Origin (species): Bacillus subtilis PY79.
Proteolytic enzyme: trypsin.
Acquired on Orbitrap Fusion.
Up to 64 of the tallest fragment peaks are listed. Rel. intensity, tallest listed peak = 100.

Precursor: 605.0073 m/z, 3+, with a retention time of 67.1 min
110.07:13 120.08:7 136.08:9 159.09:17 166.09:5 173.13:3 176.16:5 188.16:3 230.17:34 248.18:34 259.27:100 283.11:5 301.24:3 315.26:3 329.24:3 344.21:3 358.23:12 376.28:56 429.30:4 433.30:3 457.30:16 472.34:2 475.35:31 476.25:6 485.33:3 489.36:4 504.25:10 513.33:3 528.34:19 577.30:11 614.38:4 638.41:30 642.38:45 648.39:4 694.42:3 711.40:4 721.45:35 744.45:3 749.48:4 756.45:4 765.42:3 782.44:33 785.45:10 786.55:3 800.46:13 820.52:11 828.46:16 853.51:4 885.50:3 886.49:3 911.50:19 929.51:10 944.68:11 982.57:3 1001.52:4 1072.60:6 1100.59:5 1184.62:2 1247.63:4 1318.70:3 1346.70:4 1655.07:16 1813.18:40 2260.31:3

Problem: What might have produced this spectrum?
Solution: [+229.1629]-QVANWTVM[+15.9949]YVK[+229.1629] (99%)

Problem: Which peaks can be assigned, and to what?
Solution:
376.28  y1
475.35  y2
638.41  y3
785.45  y4
358.23  b1
457.30  b2
528.34  b3
642.38  b4
828.46  b5
929.51  b6
721.45  y4-CH4SO
820.52  y5-CH4SO
911.50  b6-H2O
429.30  a2
614.38  a4
136.08  Imm-Y
159.09  Imm-W
230.17  cleaved tag

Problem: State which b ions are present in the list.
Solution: b1, b2, b3, b4, b5 and b6.

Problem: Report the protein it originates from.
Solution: General stress protein 20U (dps, P80879), residues 12 to 22.